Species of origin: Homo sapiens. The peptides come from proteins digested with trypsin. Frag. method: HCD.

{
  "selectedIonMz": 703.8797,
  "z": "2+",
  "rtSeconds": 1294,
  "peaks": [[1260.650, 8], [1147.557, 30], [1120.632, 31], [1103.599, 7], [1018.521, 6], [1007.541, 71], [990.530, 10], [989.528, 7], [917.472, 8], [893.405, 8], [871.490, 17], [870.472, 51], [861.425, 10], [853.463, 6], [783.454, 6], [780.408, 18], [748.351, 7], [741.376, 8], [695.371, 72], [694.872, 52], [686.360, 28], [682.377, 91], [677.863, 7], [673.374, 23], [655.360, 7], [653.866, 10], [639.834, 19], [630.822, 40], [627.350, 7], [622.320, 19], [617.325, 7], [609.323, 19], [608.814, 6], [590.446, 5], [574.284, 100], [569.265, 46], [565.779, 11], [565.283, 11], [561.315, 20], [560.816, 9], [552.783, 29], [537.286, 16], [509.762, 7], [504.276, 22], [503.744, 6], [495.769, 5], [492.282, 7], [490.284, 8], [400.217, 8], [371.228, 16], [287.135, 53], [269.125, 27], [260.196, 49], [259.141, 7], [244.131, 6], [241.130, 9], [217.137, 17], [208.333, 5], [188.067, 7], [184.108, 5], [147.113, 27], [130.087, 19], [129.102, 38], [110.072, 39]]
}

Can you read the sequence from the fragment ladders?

The neutral mass calculated from the precursor m/z 703.8797 and charge 2+ is 1405.745 Da.

y series, reading in from the C-terminus, initial value water plus a proton (19.018):
y1 147.113: +128.095 = K
y2 260.196: +113.083 = L/I
y4 490.284: +230.088 = maybe E + T; order not shown
y5 627.350: +137.066 = H
y6 783.454: +156.104 = R
y7 870.472: +87.018 = S
y8 1007.541: +137.069 = H
y9 1120.632: +113.091 = L/I
Intact peptide (MH+) less the final y ion: 286.12 = unidentified residues

Reading from the N-terminal end, the b series starts at a proton (1.007):
b ion 188.067: +187.060 = unidentified residues
b ion 287.135: +99.068 = V
b ion 400.217: +113.082 = L/I
b ion 537.286: +137.069 = H
b ion 780.408: +243.122 = maybe D + K, or R + S; order not shown
b ion 917.472: +137.064 = H
b ion 1018.521: +101.049 = T
b ion 1147.557: +129.036 = E
b ion 1260.650: +113.093 = L/I
Last b ion to whole peptide (MH+, less water): 128.09 = K

Together the steps give (187.060 Da)VLHSRHTELK, with each open stretch written as its mass. L = Leu or Ile.

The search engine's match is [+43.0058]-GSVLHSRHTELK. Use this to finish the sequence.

187.060 = [+43.0058]-GS (calculated 187.059)
Total: 1405.743 Da calculated, 1405.745 Da from the precursor.

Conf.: near certain
Peak assignments:
| m/z | ion |
|---|---|
| 110.072 | immonium H |
| 129.102 | y1-H2O |
| 130.087 | y1-NH3 |
| 147.113 | y1 |
| 188.067 | b2 |
| 259.141 | a3 |
| 260.196 | y2 |
| 269.125 | b3-H2O |
| 287.135 | b3 |
| 371.228 | y3-H2O |
| 400.217 | b4 |
| 490.284 | y4 |
| 495.769 | y8-NH3 2+ |
| 504.276 | y8 2+ |
| 509.762 | b9 2+ |
| 537.286 | b5 |
| 560.816 | y9 2+ |
| 565.283 | b10-H2O 2+ |
| 565.779 | b10-NH3 2+ |
| 574.284 | b10 2+ |
| 622.320 | b11-NH3 2+ |
| 627.350 | y5 |
| 630.822 | b11 2+ |
| 653.866 | y11 2+ |
| 694.872 | precursor-H2O 2+ |
| 695.371 | precursor-NH3 2+ |
| 780.408 | b7 |
| 783.454 | y6 |
| 853.463 | y7-NH3 |
| 870.472 | y7 |
| 917.472 | b8 |
| 989.528 | y8-H2O |
| 990.530 | y8-NH3 |
| 1007.541 | y8 |
| 1018.521 | b9 |
| 1103.599 | y9-NH3 |
| 1120.632 | y9 |
| 1147.557 | b10 |
| 1260.650 | b11 |